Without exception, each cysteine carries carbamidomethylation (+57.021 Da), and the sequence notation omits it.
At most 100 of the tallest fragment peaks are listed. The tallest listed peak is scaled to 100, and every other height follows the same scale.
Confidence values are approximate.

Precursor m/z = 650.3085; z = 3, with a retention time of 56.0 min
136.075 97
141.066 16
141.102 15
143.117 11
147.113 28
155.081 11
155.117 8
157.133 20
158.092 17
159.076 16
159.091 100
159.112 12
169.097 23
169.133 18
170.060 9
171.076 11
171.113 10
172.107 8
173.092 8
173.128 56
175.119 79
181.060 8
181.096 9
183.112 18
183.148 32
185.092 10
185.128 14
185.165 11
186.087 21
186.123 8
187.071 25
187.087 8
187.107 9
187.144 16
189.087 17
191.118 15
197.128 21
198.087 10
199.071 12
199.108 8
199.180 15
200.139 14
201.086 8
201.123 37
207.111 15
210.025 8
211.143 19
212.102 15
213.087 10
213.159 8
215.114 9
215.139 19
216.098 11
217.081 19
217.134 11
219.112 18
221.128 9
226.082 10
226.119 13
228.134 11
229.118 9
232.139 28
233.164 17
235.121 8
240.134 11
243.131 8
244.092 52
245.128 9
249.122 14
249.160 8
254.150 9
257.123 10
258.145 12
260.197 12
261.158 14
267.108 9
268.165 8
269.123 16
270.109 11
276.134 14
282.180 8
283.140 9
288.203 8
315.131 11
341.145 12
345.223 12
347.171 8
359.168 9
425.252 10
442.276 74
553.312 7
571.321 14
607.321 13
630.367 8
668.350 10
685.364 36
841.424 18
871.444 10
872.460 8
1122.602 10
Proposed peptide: ADGAFAISEDTWNEPIGR
Match probability: 50%
Not ruled out: ADGAFAISEDTWNEPLGR, 50%
I/L variants: identical fragment masses.
Neutral mass: 1947.904 Da
Annotated peaks (top candidate):
mz,ion
175.12,y1+
232.14,y2+
345.22,y3+
442.28,y4+
571.32,y5+
685.36,y6+
871.44,y7+
187.07,b2+
244.09,b3+
315.13,b4+
158.09,y1-NH3+
215.11,y2-NH3+
425.25,y4-NH3+
553.31,y5-H2O+
226.08,b3-H2O+
159.08,a2+
216.10,a3+
268.17,internal PIG
276.13,internal GAF
341.15,internal NEP
347.17,internal GAFA
159.09,W immonium

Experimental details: Enzyme used for proteolysis: trypsin. The fragments were produced by HCD.